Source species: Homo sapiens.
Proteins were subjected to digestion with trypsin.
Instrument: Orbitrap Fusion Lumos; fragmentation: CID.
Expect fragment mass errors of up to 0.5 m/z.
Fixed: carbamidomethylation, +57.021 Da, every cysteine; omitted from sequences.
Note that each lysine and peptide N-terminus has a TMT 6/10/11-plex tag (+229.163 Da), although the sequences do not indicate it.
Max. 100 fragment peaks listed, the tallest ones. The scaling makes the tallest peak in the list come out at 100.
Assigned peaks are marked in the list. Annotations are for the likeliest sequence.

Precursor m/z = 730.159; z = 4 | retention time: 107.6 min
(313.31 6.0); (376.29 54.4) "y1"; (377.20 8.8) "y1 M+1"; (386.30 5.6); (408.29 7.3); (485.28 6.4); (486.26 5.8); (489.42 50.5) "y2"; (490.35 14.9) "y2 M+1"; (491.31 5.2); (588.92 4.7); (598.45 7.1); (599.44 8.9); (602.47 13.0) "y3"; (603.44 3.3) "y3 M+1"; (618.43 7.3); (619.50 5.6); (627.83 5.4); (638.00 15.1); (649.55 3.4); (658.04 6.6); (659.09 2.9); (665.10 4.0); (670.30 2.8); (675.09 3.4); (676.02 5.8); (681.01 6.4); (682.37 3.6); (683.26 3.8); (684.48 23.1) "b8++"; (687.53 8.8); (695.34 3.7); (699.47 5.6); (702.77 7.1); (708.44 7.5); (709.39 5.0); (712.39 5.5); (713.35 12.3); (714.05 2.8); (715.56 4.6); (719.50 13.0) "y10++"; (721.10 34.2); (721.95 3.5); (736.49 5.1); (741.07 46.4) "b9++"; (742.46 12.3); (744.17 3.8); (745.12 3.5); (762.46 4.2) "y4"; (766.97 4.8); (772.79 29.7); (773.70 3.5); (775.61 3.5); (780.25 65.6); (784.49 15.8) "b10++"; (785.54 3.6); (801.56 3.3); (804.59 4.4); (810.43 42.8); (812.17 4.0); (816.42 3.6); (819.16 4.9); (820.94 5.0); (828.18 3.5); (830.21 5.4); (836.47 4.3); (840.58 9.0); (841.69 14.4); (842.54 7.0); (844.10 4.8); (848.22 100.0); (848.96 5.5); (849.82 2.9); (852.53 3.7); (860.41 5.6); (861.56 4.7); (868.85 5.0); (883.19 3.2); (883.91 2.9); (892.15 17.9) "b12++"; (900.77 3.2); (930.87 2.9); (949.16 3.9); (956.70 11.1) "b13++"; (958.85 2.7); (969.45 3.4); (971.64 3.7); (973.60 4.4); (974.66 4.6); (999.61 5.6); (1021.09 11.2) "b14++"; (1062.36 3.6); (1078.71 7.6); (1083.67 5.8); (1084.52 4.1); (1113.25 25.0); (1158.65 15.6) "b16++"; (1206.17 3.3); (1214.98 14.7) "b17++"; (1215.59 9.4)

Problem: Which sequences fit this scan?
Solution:
1) DLKPENVLLSSQEEDCLIK	99%

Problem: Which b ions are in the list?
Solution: b8, b9, b10, b12, b13, b14, b16 and b17.

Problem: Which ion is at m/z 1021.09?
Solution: The signal at m/z 1021.09 is annotated b14++: the first 14 residues (DLKPENVLLSSQEE), charge 2+.

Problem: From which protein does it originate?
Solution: Serine/threonine-protein kinase Chk2 (CHEK2, O96017), residues 347 to 365.